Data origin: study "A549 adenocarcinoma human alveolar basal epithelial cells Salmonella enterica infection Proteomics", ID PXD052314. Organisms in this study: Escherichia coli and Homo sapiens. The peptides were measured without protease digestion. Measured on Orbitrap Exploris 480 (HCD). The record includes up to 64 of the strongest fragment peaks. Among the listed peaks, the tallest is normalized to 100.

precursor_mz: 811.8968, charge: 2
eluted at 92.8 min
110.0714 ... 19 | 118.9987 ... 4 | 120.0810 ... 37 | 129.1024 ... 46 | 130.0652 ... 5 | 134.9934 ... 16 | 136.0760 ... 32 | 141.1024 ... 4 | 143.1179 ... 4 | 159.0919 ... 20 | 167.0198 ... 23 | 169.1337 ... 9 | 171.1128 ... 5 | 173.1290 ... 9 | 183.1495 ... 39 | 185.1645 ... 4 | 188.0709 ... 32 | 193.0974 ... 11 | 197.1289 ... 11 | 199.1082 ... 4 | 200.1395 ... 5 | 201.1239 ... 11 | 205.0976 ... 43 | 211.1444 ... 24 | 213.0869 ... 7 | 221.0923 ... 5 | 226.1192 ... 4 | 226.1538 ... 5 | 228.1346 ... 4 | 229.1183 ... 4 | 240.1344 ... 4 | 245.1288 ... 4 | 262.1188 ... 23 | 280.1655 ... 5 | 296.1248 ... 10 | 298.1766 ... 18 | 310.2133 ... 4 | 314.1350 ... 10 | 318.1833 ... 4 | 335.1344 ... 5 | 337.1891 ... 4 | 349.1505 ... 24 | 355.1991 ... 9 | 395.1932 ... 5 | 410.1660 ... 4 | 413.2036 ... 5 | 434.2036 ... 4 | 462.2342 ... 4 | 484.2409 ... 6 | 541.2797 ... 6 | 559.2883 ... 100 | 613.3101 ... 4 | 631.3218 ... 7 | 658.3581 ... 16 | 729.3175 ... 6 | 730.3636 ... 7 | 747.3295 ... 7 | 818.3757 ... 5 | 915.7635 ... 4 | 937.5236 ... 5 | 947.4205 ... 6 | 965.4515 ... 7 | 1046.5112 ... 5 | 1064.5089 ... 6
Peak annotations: immonium F = 120.0810, immonium Y = 136.0760, internal-VA-CO = 143.1179, immonium W = 159.0919, internal-VP-CO = 169.1337, internal-VA = 171.1128, internal-TV-CO = 173.1290, internal-PI-CO = 183.1495, a_2 = 193.0974, internal-VP = 197.1289, internal-TV = 201.1239, y_1 = 205.0976, internal-PI = 211.1444, internal-PD = 213.0869, b_2 = 221.0923, y_2 = 262.1188, internal-PIS-H2O = 280.1655, internal-PDT-H2O = 296.1248, internal-PIS = 298.1766, internal-VPI = 310.2133, internal-PDT = 314.1350, internal-VAF = 318.1833, b_3 = 335.1344, y_3 = 349.1505, internal-PISG = 355.1991, internal-PDTV = 413.2036, y_4 = 462.2342, internal-PDTVA = 484.2409, y_5-H2O = 541.2797, y_5 = 559.2883, y_6 = 658.3581, b_7-H2O = 729.3175, b_7 = 747.3295, b_8 = 818.3757, b_9-H2O = 947.4205, b_9 = 965.4515, b_10 = 1064.5089
Candidate sequences:
1. GYNPDTVAFVPISGW (0.99)
Mass error: +0.9 ppm; Intensity explained: 70%; Cleavages seen: 10 of 14